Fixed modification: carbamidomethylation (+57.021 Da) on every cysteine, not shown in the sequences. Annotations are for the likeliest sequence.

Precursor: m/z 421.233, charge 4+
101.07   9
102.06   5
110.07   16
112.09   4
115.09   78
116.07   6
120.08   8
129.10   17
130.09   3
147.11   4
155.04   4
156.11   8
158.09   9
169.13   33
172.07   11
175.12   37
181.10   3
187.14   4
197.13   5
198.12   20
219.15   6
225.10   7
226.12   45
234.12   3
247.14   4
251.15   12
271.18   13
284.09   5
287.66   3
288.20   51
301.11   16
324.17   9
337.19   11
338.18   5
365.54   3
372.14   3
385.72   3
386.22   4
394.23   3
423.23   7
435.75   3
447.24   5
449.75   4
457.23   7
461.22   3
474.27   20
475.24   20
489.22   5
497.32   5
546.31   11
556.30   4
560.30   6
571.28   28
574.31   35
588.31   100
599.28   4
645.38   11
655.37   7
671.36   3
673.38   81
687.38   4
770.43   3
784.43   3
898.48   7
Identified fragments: 175.12 y1 | 288.20 y2 | 474.27 y4 | 588.31 y5 | 687.38 y6 | 784.43 y7 | 251.15 b2 | 338.18 b3 | 475.24 b4 | 574.31 b5 | 287.66 b5²⁺ | 673.38 b6 | 337.19 b6²⁺ | 770.43 b7 | 385.72 b7²⁺ | 898.48 b8 | 449.75 b8²⁺ | 365.54 b10³⁺ | 158.09 y1-NH3 | 271.18 y2-NH3 | 571.28 y5-NH3 | 457.23 b4-H2O | 556.30 b5-H2O | 655.37 b6-H2O | 447.24 a4 | 546.31 a5 | 645.38 a6 | 169.13 int. VP-CO | 172.07 int. NG | 197.13 int. VP | 198.12 int. PQ-CO | 225.10 int. HS | 226.12 int. PQ | 301.11 int. NGE | 324.17 int. SHV | 423.23 int. SHVV | 461.22 int. HSHV | 101.07 imm Q | 102.06 imm E | 110.07 imm H | 112.09 imm R-NH3
Interpretation: LHSHVVPQPVNGEIR - 0.99
Modified residues: none | Formula: C74H120N24O21 | Explained intensity: 78% | Bonds covered: 12 of 14 | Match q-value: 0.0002 | Species: Homo sapiens | Observed mass: 1680.903 Da

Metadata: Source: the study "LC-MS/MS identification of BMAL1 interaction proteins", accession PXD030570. Organism(s): Homo sapiens. The protein sample was treated with trypsin for digestion. Instrument: Q Exactive, HCD.